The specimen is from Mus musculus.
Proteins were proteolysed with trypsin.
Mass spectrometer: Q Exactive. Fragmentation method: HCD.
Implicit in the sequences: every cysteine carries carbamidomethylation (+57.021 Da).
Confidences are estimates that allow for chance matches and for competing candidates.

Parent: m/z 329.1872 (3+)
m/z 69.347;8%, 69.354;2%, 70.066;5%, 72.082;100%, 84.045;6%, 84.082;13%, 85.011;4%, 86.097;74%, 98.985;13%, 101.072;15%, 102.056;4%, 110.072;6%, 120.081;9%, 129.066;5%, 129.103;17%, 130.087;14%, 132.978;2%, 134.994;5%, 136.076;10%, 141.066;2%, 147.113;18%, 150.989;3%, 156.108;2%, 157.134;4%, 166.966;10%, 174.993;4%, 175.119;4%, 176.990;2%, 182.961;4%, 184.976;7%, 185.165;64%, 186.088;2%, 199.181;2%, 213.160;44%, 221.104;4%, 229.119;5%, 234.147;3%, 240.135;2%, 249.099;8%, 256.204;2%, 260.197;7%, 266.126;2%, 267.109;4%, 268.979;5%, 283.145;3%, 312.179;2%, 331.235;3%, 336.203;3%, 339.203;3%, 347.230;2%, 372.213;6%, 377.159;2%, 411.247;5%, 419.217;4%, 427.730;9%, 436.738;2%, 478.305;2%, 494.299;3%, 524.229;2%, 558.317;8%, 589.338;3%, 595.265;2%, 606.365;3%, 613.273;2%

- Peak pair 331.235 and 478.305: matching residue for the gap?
  The spacing comes out at 147.070. That corresponds to phenylalanine (F), residue mass 147.068.

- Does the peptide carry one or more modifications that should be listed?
  No modification to report.

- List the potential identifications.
  LEHQFALK (secure)

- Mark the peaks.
  84.045 [immonium E-H2O] | 84.082 [immonium K-NH3] | 86.097 [immonium L/I] | 101.072 [immonium Q] | 102.056 [immonium E] | 110.072 [immonium H] | 120.081 [immonium F] | 129.103 [y1-H2O] | 130.087 [y1-NH3] | 147.113 [y1] | 260.197 [y2] | 331.235 [y3] | 372.213 [y6^2+] | 427.730 [y7-H2O^2+] | 436.738 [y7^2+] | 478.305 [y4] | 589.338 [y5-NH3] | 606.365 [y5]

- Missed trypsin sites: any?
  Missed sites: 0.